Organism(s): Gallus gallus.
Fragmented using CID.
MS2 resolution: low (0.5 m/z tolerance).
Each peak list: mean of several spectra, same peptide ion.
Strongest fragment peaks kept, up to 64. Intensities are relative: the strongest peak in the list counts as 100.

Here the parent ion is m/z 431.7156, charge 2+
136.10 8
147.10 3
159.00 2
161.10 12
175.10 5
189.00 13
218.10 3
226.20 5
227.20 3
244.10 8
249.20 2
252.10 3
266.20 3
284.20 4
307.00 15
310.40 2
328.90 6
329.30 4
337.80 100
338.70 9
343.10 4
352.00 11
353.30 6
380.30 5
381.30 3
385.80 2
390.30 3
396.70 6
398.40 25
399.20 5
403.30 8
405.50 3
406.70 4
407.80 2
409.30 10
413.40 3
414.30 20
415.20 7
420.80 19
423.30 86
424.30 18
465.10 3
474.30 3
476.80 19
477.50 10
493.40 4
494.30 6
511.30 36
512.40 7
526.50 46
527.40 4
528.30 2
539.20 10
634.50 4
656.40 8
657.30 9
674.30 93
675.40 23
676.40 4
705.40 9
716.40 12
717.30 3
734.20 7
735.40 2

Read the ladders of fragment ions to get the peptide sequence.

The precursor at m/z 431.7156, charge 2+, has a neutral mass of 861.417 Da.

y fragments, read from the C-terminus, starting with one water and one proton (19.018):
y1 147.10: +128.08 = K/Q
y2 284.20: +137.10 = H
y3 398.40: +114.20 = N
y4 511.30: +112.90 = L/I
y5 674.30: +163.00 = Y
The last y ion falls 188.12 short of MH+, which corresponds to a gap (could be G + M, or S + T, in either order)

The b ions, taken from the N-terminus, build up from a proton (1.007):
b2 189.00: +187.99 = a gap (could be G + M, or S + T, in either order)
b3 352.00: +163.00 = Y
b4 465.10: +113.10 = L/I
b6 716.40: +251.30 = a gap (could be H + N, in either order)
From the last b ion up to MH+ less water: 128.01 = K/Q

Combined: [187.99]YLNH(K/Q). These steps give only the mass of each gap. Mass does not tell L from I, so L stands for either.

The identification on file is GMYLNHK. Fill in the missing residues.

- GM: calculated 188.062, observed 187.99
The whole peptide comes to 861.417 Da, against 861.417 measured.

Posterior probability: 0.99
Interpreted peaks: imm(Y) (136.10) | y1 (147.10) | a2 (161.10) | b2 (189.00) | y2-H2O (266.20) | y2 (284.20) | y5^2+ (337.80) | b3 (352.00) | y3 (398.40) | y3 isotope (399.20) | y6^2+ (403.30) | b4 (465.10) | y4-NH3 (494.30) | y4 (511.30) | y4 isotope (512.40) | y5-NH3 (657.30) | y5 (674.30) | y5 isotope (675.40) | b6 (716.40) | b6 isotope (717.30)